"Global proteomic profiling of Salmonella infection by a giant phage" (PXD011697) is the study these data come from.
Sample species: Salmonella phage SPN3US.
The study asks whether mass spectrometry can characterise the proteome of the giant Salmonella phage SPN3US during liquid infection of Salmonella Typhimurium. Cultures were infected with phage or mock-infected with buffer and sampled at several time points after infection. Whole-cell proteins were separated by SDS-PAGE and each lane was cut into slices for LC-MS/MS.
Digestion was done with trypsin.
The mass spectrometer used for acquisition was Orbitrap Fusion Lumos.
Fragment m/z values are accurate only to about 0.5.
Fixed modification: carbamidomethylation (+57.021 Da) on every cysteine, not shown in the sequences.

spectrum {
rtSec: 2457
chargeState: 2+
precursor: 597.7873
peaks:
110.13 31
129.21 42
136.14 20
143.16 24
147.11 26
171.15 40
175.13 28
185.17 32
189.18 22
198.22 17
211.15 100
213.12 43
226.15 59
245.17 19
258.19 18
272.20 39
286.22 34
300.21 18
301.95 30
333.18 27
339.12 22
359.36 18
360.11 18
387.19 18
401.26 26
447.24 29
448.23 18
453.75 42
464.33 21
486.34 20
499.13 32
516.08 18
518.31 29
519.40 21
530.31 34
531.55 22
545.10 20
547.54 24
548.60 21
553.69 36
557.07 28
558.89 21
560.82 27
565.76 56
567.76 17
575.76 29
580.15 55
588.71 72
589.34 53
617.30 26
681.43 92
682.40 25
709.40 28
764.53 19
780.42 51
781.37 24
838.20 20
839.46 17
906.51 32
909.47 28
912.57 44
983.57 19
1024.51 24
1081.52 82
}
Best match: IGDEVYANGEK, secure
Matched intensity: 35%
Backbone bonds with an ion: 9 of 10
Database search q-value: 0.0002
Labelled peaks: 129.21 (y1-H2O), 136.14 (imm Y), 143.16 (a2), 147.11 (y1), 171.15 (b2), 258.19 (a3 or y2-H2O), 286.22 (b3), 333.18 (y3), 387.19 (a4), 447.24 (y4), 486.34 (a5), 518.31 (y5), 588.71 (p-H2O^2+), 681.43 (y6), 682.40 (y6 isotope), 780.42 (y7), 781.37 (y7 isotope), 909.47 (y8), 1024.51 (y9), 1081.52 (y10)